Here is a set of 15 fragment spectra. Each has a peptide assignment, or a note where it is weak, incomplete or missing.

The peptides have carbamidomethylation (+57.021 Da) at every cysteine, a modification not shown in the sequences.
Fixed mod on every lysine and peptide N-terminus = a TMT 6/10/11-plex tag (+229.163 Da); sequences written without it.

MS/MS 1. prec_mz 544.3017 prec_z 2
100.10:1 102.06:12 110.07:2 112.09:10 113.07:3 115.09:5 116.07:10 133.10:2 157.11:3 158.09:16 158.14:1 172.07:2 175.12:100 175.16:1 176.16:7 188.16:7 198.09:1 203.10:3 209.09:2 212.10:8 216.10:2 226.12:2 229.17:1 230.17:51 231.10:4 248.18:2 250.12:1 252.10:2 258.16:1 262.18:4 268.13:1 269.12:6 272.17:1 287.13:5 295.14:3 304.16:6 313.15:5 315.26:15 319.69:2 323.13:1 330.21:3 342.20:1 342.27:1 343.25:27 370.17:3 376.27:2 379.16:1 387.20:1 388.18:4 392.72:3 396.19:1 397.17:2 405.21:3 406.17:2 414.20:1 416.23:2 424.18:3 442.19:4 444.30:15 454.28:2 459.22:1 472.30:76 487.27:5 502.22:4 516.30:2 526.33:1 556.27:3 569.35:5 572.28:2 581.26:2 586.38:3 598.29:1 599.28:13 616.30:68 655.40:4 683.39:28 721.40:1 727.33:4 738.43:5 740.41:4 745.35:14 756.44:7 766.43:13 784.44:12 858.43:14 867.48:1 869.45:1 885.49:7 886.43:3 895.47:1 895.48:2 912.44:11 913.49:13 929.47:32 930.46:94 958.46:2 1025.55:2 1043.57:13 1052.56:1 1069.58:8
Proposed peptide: LEPNTER
Confidence: strong
PTMs: only the fixed ones
Species: Nematostella vectensis
Neutral mass: 1086.589 Da
Fragment annotation:
ion	m/z
E immonium	102.06
R-NH3 immonium	112.09
y1-H2O	157.11
y1-NH3	158.09
y1	175.12
int(NT-H2O)	198.09
int(TE-CO)	203.10
int(PN)	212.10
int(NT)	216.10
intact tag	230.17
int(TE)	231.10
y2-NH3	287.13
int(PNT-H2O)	295.14
y2	304.16
int(PNT)	313.15
a1	315.26
b1	343.25
y3-H2O	387.20
y3-NH3	388.18
y3	405.21
int(EPNT)	442.19
a2	444.30
b2-H2O	454.28
b2	472.30
y4-NH3	502.22
b3	569.35
y5-H2O	598.29
y5-NH3	599.28
y5	616.30
a4	655.40
b4	683.39
y6-H2O	727.33
y6	745.35
a5	756.44
b5-H2O	766.43
b5	784.44
b6-H2O	895.47

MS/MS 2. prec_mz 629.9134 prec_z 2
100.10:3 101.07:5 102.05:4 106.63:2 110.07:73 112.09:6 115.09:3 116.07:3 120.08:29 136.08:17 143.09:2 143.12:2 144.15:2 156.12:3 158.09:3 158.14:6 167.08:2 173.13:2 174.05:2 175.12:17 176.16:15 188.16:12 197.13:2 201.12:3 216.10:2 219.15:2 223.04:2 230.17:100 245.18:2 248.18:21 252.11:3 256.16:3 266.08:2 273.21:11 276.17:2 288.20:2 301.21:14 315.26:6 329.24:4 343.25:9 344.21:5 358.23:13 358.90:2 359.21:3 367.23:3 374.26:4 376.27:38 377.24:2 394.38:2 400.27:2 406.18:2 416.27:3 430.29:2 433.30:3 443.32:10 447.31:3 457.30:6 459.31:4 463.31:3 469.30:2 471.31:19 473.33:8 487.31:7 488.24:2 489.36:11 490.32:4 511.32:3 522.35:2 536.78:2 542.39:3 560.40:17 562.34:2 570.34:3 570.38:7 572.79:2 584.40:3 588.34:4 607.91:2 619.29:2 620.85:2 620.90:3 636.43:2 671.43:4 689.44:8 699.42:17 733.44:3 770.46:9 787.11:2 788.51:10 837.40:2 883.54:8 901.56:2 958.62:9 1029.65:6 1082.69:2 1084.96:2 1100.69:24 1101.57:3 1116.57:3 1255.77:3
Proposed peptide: AGLVEALK
Confidence: strong
PTMs: only the fixed ones
Species: Nematostella vectensis
Neutral mass: 1257.812 Da
Fragment annotation:
ion	m/z
E immonium	102.05
intact tag	230.17
a1	273.21
b1	301.21
b2	358.23
y1	376.27
a3	443.32
b3	471.31
y2	489.36
y3-H2O	542.39
y3	560.40
b4	570.38
parent-H2O 2+	620.90
y4-H2O	671.43
y4	689.44
b5	699.42
b6	770.46
y5	788.51
b7	883.54
y7	958.62

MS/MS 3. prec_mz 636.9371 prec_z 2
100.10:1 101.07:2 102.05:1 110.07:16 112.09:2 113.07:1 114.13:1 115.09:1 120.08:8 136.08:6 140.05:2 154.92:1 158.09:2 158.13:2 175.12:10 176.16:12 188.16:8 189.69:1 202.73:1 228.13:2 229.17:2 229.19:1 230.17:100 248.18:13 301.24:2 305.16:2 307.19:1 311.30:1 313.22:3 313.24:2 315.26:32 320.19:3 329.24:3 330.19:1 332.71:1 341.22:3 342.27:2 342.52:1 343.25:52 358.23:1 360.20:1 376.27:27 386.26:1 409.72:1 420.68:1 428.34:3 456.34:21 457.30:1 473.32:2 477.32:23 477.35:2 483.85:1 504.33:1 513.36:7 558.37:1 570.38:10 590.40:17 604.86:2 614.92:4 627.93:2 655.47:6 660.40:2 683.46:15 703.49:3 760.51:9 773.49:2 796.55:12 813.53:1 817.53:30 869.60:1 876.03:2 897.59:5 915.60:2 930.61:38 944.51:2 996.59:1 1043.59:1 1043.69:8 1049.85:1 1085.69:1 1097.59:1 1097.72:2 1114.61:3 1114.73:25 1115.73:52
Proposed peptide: LINITIK
Confidence: very weak
Runners-up: IINILTK (very weak); IINITLK (very weak)
Neutral mass: 1271.860 Da
Fragment annotation (top candidate):
ion	m/z
intact tag	230.17
a1	315.26
int(INI)	341.22
b1	343.25
y1	376.27
a2	428.34
b2	456.34
y6-NH3 2+	457.30
b3	570.38
y3	590.40
parent-H2O 2+	627.93
a4	655.47
b4	683.46
y4	703.49
y5	817.53
a6	869.60
b6	897.59
y6	930.61

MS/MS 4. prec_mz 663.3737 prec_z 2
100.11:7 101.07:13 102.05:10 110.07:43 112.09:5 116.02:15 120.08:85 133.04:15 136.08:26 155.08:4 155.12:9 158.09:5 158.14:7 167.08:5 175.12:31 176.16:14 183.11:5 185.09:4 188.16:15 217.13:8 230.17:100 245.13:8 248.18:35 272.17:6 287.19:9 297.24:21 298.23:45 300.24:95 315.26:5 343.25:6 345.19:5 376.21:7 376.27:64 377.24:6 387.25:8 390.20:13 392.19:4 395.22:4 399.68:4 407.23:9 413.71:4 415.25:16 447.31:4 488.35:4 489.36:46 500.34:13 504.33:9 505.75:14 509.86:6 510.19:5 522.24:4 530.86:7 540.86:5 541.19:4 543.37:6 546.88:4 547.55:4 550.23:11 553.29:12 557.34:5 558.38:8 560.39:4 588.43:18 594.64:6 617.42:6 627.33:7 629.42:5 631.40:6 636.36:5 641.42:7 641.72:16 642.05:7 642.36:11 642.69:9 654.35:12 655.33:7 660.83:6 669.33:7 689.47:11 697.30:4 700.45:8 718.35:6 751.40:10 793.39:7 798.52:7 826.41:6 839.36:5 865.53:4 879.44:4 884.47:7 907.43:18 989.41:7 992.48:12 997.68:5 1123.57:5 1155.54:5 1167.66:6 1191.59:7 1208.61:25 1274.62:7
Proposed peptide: no confident match
Neutral mass: 1324.733 Da

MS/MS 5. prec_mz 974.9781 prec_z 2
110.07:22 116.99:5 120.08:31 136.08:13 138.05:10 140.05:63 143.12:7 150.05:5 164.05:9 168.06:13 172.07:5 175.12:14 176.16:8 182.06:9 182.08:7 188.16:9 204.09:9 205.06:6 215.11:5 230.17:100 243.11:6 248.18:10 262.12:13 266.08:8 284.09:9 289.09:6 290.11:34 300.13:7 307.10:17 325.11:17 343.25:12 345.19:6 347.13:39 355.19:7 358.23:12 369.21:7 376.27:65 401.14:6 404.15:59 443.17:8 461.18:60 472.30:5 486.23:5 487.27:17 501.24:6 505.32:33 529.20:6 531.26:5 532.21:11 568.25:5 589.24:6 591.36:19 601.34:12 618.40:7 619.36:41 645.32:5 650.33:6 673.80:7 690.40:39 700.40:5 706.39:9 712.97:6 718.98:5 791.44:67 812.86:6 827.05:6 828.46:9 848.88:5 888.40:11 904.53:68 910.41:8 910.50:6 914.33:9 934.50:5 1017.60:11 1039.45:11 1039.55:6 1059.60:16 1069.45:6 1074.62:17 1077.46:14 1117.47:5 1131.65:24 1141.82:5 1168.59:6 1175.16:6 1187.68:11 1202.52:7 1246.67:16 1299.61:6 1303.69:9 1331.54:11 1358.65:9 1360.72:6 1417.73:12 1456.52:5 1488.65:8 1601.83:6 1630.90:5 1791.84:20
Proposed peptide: QEYMEEYEIEK
Confidence: strong
PTMs: only the fixed ones
Species: Nematostella vectensis
Neutral mass: 1947.942 Da
Fragment annotation:
ion	m/z
Y immonium	136.08
intact tag	230.17
b1	358.23
y1	376.27
b2	487.27
y2	505.32
y3	618.40
b3	650.33
b5	910.41
y5	910.50
b6	1039.45
y6	1039.55
y7	1168.59
b7	1202.52
b8	1331.54

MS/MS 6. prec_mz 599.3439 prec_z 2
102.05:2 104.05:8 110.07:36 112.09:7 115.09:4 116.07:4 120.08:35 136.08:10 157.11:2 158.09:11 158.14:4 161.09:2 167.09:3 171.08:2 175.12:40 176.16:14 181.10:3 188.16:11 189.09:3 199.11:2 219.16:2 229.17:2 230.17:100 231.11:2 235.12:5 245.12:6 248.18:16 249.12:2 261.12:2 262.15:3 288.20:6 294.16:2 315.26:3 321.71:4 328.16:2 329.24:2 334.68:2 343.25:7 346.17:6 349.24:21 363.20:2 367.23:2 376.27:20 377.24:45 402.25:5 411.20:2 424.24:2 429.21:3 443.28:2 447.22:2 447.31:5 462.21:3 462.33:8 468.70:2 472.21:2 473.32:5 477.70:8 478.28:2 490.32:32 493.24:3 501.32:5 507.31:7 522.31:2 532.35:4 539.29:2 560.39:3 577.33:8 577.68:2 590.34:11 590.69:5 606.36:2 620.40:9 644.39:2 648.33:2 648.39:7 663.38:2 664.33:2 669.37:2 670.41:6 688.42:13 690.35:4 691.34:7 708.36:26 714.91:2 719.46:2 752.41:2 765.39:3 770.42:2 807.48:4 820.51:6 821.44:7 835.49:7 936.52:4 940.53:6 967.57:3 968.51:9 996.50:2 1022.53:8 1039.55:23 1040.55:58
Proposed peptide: FIPTFTSR
Confidence: strong
PTMs: only the fixed ones
Species: Nematostella vectensis
Neutral mass: 1196.673 Da
Fragment annotation:
ion	m/z
R-NH3 immonium	112.09
F immonium	120.08
y1-H2O	157.11
y1-NH3	158.09
y1	175.12
intact tag	230.17
y2-NH3	245.12
y2	262.15
y3-NH3	346.17
a1	349.24
y3	363.20
b1	377.24
int(PTFT)	447.22
a2	462.33
b2	490.32
y4-NH3	493.24
parent-H2O 2+	590.34
b4-H2O	670.41
b4	688.42
y6-H2O	690.35
y6-NH3	691.34
y6	708.36
b5	835.49

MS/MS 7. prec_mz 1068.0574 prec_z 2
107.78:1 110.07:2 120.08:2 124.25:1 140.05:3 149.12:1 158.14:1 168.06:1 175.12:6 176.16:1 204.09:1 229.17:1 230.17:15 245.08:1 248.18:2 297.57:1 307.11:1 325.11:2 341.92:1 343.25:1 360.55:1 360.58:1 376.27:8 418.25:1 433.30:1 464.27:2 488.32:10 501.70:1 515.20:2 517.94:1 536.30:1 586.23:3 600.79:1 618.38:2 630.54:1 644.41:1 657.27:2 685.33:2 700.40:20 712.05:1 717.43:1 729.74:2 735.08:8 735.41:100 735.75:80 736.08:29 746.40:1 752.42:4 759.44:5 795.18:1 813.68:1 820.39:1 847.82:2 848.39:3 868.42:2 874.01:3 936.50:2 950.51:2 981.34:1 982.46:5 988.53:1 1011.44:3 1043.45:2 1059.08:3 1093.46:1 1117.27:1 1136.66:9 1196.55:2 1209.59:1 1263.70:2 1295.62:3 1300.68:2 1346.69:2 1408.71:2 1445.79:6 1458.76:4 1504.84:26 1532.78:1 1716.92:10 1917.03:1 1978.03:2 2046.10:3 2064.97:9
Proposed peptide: not identified
Neutral mass: 2134.100 Da

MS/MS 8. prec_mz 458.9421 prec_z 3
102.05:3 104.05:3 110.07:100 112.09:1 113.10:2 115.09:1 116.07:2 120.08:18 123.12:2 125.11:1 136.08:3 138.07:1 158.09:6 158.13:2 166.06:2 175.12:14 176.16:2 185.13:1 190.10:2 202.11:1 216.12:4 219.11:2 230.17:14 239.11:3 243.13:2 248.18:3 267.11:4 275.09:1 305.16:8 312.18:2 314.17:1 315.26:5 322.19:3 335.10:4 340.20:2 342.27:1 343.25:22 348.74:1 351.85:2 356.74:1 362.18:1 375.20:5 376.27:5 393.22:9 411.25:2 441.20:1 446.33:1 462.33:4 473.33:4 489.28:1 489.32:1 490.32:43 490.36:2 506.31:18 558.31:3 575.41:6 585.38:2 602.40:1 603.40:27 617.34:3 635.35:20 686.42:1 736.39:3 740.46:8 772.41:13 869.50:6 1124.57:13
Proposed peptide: IFIHELAFR
Confidence: very strong
PTMs: only the fixed ones
Species: Nematostella vectensis
Neutral mass: 1373.804 Da
Fragment annotation:
ion	m/z
E immonium	102.05
H immonium	110.07
R-NH3 immonium	112.09
F immonium	120.08
y1-NH3	158.09
y1	175.12
int(LA)	185.13
int(AF)	219.11
intact tag	230.17
int(HE-CO)	239.11
int(EL)	243.13
int(HE)	267.11
y2-NH3	305.16
int(ELA)	314.17
a1	315.26
y2	322.19
b1	343.25
y3	393.22
a2	462.33
y4-NH3	489.28
b2	490.32
y4	506.31
a3	575.41
b3	603.40
y5-H2O	617.34
y5	635.35
b4	740.46
y6	772.41
b5	869.50

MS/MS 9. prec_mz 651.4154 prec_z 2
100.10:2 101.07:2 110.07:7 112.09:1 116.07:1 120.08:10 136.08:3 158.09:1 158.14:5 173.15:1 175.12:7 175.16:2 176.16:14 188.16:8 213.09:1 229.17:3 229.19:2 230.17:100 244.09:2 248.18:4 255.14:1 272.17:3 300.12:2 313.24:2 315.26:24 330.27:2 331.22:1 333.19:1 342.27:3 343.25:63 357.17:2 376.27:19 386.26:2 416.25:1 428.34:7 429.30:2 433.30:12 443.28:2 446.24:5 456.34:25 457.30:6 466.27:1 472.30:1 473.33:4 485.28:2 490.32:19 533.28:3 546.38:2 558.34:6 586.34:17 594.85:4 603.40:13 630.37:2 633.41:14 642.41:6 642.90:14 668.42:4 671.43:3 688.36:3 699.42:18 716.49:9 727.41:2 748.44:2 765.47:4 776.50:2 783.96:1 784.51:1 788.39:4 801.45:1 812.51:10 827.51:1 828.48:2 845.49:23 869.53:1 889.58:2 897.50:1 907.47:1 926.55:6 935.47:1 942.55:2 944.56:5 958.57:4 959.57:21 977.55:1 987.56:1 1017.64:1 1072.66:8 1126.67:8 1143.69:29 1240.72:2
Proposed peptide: LNELINK
Confidence: strong
PTMs: only the fixed ones
Species: Nematostella vectensis
Neutral mass: 1300.816 Da
Fragment annotation:
ion	m/z
intact tag	230.17
a1	315.26
b1	343.25
int(NEL)	357.17
y1	376.27
a2	429.30
b2	457.30
y2	490.32
a3	558.34
b3	586.34
y3	603.40
parent-H2O 2+	642.41
parent-NH3 2+	642.90
a4	671.43
b4	699.42
y4	716.49
a5	784.51
b5	812.51
y5-H2O	827.51
b6	926.55
y6-NH3	942.55
y6	959.57

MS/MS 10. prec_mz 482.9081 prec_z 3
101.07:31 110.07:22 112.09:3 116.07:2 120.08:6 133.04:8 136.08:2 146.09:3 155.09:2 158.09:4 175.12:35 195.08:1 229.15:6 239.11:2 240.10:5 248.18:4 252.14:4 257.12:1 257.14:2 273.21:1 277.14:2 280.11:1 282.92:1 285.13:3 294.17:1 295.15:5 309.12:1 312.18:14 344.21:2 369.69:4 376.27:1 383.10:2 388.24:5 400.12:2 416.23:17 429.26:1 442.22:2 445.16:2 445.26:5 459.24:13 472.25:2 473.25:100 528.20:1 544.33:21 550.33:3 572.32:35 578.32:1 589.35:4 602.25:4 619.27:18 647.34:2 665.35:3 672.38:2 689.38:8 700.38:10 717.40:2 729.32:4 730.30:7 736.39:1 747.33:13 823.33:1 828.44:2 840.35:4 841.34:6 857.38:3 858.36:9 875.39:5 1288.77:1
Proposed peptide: DAGVQQCFHR
Confidence: very strong
PTMs: only the fixed ones
Species: Nematostella vectensis
Neutral mass: 1445.702 Da
Fragment annotation:
ion	m/z
Q immonium	101.07
H immonium	110.07
R-NH3 immonium	112.09
F immonium	120.08
C(cam) immonium	133.04
y1-NH3	158.09
y1	175.12
int(QQ)	257.12
int(FH-CO)	257.14
int(FH)	285.13
y2-H2O	294.17
y2-NH3	295.15
y2	312.18
a2	388.24
b2	416.23
y3-NH3	442.22
int(CFH)	445.16
a3	445.26
y3	459.24
b3	473.25
a4	544.33
b4	572.32
y4-NH3	602.25
y4	619.27
a5	672.38
b5	700.38
y5-NH3	730.30
y5	747.33
b6	828.44
y6-NH3	858.36
y6	875.39

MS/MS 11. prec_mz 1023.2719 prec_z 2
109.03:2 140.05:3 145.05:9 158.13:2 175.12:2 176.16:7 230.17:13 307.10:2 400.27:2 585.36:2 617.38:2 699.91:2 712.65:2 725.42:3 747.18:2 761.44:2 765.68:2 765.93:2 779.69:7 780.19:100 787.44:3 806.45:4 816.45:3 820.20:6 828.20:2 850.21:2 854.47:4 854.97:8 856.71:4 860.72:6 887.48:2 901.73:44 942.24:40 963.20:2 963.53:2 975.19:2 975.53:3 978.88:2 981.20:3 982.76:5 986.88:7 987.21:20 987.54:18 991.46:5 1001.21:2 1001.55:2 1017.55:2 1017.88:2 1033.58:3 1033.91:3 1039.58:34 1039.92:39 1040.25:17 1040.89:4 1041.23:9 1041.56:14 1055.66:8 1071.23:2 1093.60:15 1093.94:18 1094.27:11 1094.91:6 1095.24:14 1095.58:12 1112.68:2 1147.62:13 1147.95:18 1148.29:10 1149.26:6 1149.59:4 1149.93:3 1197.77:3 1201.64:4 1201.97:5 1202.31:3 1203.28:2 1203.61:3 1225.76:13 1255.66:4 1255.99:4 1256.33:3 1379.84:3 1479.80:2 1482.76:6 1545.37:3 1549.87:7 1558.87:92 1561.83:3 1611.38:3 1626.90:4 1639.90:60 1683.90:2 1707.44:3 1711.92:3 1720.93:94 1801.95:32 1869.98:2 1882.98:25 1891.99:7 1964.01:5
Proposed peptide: no peptide assigned
Neutral mass: 2044.529 Da

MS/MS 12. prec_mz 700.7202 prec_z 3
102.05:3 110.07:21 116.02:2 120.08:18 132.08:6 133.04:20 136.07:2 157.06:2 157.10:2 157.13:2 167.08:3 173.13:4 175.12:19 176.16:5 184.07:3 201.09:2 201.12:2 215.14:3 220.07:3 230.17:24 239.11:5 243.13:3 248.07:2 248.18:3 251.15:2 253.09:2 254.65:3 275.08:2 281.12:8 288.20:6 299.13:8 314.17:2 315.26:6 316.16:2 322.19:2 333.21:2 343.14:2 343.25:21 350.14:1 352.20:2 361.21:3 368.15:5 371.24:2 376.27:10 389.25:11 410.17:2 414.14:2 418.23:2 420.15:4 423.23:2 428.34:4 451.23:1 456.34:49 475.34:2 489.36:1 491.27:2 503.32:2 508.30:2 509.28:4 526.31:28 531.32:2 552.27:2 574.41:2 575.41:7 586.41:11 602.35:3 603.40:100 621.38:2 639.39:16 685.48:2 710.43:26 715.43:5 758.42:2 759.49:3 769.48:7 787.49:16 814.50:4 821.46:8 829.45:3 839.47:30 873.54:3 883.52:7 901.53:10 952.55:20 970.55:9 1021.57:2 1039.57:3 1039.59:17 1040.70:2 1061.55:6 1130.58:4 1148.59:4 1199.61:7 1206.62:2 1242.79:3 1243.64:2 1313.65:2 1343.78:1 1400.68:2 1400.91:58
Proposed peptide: LIFPSNCSLEALHTLR
Confidence: very strong
PTMs: only the fixed ones
Species: Nematostella vectensis
Neutral mass: 2099.139 Da
Fragment annotation:
ion	m/z
E immonium	102.05
H immonium	110.07
F immonium	120.08
C(cam) immonium	133.04
int(SL-CO)	173.13
y1	175.12
int(EA)	201.09
int(SL)	201.12
int(TL)	215.14
int(CS-CO)	220.07
intact tag	230.17
int(HT)	239.11
int(LE)	243.13
int(CS)	248.07
int(LH)	251.15
y4-H2O 2+	254.65
int(NC)	275.08
int(PSN-H2O)	281.12
y2	288.20
int(PSN)	299.13
int(LEA)	314.17
a1	315.26
int(ALH)	322.19
b1	343.25
int(LHT)	352.20
y3-H2O	371.24
y3	389.25
int(ALHT)	423.23
a2	428.34
int(EALH)	451.23
b2	456.34
y4-H2O	508.30
y4-NH3	509.28
y4	526.31
a3	575.41
b3	603.40
y5-H2O	621.38
y5	639.39
y6	710.43
a5	759.49
b5-H2O	769.48
b5	787.49
y7-H2O	821.46
y7	839.47
a6	873.54
b6-H2O	883.52
b6	901.53
y8	952.55
y9-H2O	1021.57
y9	1039.59
b7	1061.55
b8-H2O	1130.58
b8	1148.59
y10	1199.61
y11	1313.65
y12	1400.68

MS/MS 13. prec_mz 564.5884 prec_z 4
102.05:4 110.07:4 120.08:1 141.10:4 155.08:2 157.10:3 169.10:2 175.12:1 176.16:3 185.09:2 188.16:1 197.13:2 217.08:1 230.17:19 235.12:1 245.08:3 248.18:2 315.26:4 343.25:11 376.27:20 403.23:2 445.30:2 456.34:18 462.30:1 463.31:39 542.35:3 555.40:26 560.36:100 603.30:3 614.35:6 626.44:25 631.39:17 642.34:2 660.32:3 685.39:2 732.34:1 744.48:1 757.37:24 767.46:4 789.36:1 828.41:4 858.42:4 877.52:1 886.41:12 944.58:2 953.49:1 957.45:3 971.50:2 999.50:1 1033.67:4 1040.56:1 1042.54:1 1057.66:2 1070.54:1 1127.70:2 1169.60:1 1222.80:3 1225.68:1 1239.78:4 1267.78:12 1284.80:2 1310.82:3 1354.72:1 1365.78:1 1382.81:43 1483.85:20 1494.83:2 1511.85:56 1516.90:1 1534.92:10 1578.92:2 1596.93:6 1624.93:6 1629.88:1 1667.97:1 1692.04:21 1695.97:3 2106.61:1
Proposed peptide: ILVAPGPRPHDEIAPSK
Confidence: very strong
PTMs: only the fixed ones
Neutral mass: 2254.324 Da
Fragment annotation:
ion	m/z
E immonium	102.05
H immonium	110.07
int(AP-CO)	141.10
int(PG)	155.08
int(PS-CO)	157.10
int(AP)	169.10
int(PS)	185.09
int(DE-CO)	217.08
intact tag	230.17
int(PH)	235.12
int(DE)	245.08
a1	315.26
b1	343.25
y1	376.27
y2-H2O	445.30
b2	456.34
y2	463.31
y3-H2O	542.35
b3	555.40
y3	560.36
int(PRPHD)	603.30
b4	626.44
y4	631.39
int(PGPRPH)	642.34
int(PRPHDE)	732.34
y5	744.48
b8	1033.67
a10	1239.78
b10	1267.78
b11-NH3	1365.78
b11	1382.81
a12	1483.85
b12-NH3	1494.83
b12	1511.85
a13	1596.93
b13	1624.93
y13	1629.88
a14	1667.97
b14	1695.97

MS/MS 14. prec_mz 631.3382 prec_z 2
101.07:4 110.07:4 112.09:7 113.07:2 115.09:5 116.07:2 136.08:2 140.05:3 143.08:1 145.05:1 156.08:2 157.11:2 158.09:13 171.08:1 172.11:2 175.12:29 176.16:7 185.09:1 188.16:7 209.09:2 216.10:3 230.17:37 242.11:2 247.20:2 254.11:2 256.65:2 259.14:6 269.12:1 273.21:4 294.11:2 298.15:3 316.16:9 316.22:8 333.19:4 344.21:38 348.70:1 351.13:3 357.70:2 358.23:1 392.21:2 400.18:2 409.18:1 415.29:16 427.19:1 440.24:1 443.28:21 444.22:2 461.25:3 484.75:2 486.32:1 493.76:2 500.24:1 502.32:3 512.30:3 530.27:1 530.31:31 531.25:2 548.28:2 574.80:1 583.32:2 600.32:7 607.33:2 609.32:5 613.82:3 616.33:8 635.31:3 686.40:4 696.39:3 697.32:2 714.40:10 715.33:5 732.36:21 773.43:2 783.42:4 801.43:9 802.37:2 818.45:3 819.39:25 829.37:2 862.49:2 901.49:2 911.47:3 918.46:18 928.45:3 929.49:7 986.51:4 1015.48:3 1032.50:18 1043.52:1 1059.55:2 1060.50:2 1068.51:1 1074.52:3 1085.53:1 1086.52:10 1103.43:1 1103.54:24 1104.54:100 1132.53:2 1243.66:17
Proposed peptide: none found
Neutral mass: 1260.662 Da

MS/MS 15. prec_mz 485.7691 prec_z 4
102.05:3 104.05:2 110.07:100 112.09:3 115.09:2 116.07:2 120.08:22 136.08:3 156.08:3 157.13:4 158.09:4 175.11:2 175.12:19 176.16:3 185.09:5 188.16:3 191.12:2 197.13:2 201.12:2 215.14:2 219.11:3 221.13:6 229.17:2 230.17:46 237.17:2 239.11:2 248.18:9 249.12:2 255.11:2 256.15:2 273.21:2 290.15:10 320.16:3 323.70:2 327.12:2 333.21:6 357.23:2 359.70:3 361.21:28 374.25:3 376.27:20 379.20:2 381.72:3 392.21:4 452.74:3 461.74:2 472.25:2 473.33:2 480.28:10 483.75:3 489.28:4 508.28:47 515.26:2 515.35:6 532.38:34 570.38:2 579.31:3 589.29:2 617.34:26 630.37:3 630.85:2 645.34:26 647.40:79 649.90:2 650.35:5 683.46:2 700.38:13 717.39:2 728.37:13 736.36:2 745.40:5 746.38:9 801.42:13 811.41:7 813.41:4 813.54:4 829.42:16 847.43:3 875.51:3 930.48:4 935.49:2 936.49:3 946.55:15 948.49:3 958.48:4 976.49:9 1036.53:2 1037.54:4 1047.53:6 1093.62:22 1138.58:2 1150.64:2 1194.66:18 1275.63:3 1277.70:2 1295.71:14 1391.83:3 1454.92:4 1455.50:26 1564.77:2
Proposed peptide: MFHTTFALDDRK
Confidence: very strong
PTMs: only the fixed ones
Species: Nematostella vectensis
Neutral mass: 1939.047 Da
Fragment annotation:
ion	m/z
M immonium	104.05
H immonium	110.07
R-NH3 immonium	112.09
F immonium	120.08
int(FA-CO)	191.12
int(FA)	219.11
int(TF-CO)	221.13
intact tag	230.17
int(HT)	239.11
int(TF)	249.12
int(TFA)	320.16
a1	333.21
b1	361.21
y1	376.27
y4 2+	381.72
a2	480.28
b2	508.28
y2-NH3	515.35
y2	532.38
a3	617.34
y3-NH3	630.37
b3	645.34
y3	647.40
b4-H2O	728.37
y4-NH3	745.40
b4	746.38
b5-H2O	829.42
b5	847.43
y5	875.51
y6	946.55
b6-H2O	976.49
b7-H2O	1047.53
y7	1093.62
y8	1194.66
b9-H2O	1275.63
y9-H2O	1277.70
y9	1295.71
b11	1564.77

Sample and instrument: The analysed material came from Nematostella vectensis. The study defines the extracellular matrix proteome (matrisome) of the sea anemone Nematostella vectensis and how it changes across life stages. Decellularized mesoglea from planula larvae (3 dpf), primary polyps (10 dpf) and adults was analysed in biological triplicates by TMT9plex quantitative proteomics with high pH fractionation. The enzyme used for digestion was trypsin. Acquisition was done on Q Exactive.